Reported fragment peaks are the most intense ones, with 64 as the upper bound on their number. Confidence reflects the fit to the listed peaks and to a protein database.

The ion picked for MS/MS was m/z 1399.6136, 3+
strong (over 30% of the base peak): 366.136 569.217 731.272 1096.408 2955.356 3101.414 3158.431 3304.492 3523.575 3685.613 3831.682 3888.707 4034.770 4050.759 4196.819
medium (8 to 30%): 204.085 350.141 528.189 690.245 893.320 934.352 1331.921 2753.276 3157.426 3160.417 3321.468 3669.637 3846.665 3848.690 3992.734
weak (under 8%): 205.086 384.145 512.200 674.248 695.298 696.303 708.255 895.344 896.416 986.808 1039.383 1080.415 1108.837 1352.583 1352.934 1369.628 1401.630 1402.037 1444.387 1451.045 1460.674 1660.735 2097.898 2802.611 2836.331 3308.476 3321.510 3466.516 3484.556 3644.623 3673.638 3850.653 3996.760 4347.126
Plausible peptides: unidentified
Precursor neutral mass: 4195.819 Da

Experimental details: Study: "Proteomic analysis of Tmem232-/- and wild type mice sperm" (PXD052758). Material from Mus musculus was analysed. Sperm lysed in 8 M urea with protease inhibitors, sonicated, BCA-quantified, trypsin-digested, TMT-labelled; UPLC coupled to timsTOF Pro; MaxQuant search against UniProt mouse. Sample conditions: material: sperm from caudal epididymis; time: 8 weeks old; multiplexed genotypes: Tmem232 knockout and wild type. Proteins were digested with trypsin. Measured on timsTOF Pro. Multiply charged fragments may be listed at their singly charged m/z, since the data were charge-deconvoluted.